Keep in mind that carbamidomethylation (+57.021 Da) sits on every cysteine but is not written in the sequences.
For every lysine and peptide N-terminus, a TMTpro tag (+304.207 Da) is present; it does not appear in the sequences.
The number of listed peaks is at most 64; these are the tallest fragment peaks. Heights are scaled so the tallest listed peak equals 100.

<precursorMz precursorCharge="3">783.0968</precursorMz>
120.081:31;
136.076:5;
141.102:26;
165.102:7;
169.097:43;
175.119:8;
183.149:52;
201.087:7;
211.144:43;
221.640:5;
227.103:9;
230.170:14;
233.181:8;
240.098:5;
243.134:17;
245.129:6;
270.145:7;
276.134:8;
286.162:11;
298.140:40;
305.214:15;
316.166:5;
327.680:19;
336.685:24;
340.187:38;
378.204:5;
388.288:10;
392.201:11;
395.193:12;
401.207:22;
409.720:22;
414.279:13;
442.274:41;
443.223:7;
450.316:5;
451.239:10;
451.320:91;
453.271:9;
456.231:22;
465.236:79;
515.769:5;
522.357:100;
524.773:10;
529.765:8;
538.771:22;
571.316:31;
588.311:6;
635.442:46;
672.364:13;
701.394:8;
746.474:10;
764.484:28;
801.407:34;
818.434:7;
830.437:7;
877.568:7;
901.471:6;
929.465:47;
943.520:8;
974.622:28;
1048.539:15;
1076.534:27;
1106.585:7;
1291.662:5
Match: HETEQFPAEPLELAK (99%)
Modified residues: only the fixed ones | Molecular formula: C94[13C]14H169N21[15N]4O32 | Calculated monoisotopic mass: 2346.2717 Da | Mass error: -1.3 ppm | Intensity explained: 87% | Backbone bonds with an ion: 12 of 14
Fragment annotation:
y2+ 522.357
y1+ 451.320
b5++ 465.236
internal PL-CO 183.149
b5+ 929.465
y3+ 635.442
internal PA 169.097
internal PL 211.144
b1+ 442.274
internal PAE 298.140
internal EPL 340.187
b4+ 801.407
immonium F 120.081
b2+ 571.316
y4+ 764.484
y6+ 974.622
b6+ 1076.534
internal PA-CO 141.102
b3++ 336.685
b4++ 401.207
b6++ 538.771
b5-H2O++ 456.231
b3-H2O++ 327.680
internal LE 243.134
a6+ 1048.539
cleaved tag 305.214
b3+ 672.364
a1+ 414.279
internal PAEP 395.193
b4-H2O++ 392.201
b2++ 286.162
y4-H2O+ 746.474
internal EP 227.103
internal PLEL 453.271
internal QF 276.134
b6-H2O++ 529.765
y10-NH3++ 701.394
y5+ 877.568
internal AE 201.087
a5+ 901.471
internal FP 245.129
internal FPA 316.166
b1++ 221.640

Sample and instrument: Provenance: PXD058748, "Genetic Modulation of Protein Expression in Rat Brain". The analysed material came from Rattus norvegicus. Sample details: material: whole brain. The digest was prepared with trypsin. Fragment spectra were generated by HCD and measured on Orbitrap Fusion.